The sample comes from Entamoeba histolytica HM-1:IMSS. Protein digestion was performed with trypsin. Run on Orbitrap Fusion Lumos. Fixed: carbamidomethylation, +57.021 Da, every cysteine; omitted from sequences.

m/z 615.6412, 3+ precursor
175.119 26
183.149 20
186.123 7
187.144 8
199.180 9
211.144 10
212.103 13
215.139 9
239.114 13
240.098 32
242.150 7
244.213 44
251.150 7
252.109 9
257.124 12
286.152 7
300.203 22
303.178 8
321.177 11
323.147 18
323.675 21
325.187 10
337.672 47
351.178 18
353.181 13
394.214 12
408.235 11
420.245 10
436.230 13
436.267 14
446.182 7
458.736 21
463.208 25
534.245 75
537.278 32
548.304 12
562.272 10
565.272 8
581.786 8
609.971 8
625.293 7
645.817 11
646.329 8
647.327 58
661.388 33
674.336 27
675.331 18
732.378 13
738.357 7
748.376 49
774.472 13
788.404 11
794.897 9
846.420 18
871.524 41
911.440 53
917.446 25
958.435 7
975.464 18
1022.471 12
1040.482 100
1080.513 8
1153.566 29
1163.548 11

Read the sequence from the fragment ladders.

At charge 3+, a precursor m/z of 615.6412 gives a neutral mass of 1843.902 Da.

Reading from the C-terminal end, the y series starts at water plus a proton (19.018):
y1 175.119: +156.101 = R
y2 303.178: +128.059 = Q
y3 463.208: +160.030 = C(+57.02)
y4 534.245: +71.037 = A
y5 647.327: +113.082 = L/I
y6 748.376: +101.049 = T
y7 911.440: +163.064 = Y
y8 1040.482: +129.042 = E
y9 1153.566: +113.084 = L/I
How far from the last y ion to MH+? 691.34 = unidentified residues

These singly charged ions give only part of the sequence: (691.34 Da)LEYTLACQR. Read L as L or I.

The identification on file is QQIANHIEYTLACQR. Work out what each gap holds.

691.34 = QQIANH (calculated 691.340)
Calculated mass 1843.900 Da; observed 1843.902 Da.

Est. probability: 99%
Fragment ions: [(175.119, "y1"), (303.178, "y2"), (463.208, "y3"), (534.245, "y4"), (647.327, "y5"), (748.376, "y6"), (911.440, "y7"), (1040.482, "y8"), (1153.566, "y9"), (645.817, "y10^2+"), (738.357, "y12^2+"), (794.897, "y13^2+"), (257.124, "b2"), (286.152, "y2-NH3"), (446.182, "y3-NH3"), (1022.471, "y8-H2O"), (239.114, "b2-H2O"), (240.098, "b2-NH3"), (353.181, "b3-NH3"), (537.278, "b5-H2O"), (674.336, "b6-H2O"), (337.672, "b6-H2O^2+"), (788.404, "b7-NH3"), (394.214, "b7-H2O^2+"), (917.446, "b8-NH3"), (458.736, "b8-H2O^2+"), (1080.513, "b9-NH3"), (609.971, "p-NH3^3+"), (187.144, "int(TL-CO)"), (215.139, "int(TL)"), (242.150, "int(QI)"), (251.150, "int(HI)"), (252.109, "int(NH)"), (323.147, "int(ANH)"), (436.230, "int(IANH)")]